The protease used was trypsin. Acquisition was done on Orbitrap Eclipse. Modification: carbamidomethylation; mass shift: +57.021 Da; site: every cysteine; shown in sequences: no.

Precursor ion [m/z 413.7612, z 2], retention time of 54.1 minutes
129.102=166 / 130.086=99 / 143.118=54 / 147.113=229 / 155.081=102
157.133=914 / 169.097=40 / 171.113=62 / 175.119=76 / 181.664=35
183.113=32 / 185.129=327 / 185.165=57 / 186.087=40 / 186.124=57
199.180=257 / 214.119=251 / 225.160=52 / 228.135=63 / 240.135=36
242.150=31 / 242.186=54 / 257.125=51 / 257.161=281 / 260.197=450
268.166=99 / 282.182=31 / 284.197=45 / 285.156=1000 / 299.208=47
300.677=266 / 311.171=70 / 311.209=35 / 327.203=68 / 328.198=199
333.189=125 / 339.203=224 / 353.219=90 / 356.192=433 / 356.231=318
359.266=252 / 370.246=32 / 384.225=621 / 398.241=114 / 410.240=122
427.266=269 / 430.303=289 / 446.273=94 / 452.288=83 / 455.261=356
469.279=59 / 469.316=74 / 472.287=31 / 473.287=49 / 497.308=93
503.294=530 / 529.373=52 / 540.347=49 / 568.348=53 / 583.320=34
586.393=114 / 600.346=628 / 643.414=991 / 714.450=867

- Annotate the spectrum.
  175.119 y1 +R; 333.189 y3 +AS; 446.273 y4 +I; 503.294 y5 +G; 600.346 y6 +P; 300.677 y6++; 583.320 y6-NH3; 199.180 a2

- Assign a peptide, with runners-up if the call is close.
  IIPGIASR, very strong
Probable second peptide in the scan: LAGGVAVIK/2 at m/z 414.27, with 147.113 y1; 185.129 b2; 242.150 b3; 260.197 y2; 359.266 y3; 398.241 b5; 430.303 y4; 469.279 b6; 529.373 y5; 568.348 b7; 586.393 y6; 643.414 y7; 714.450 y8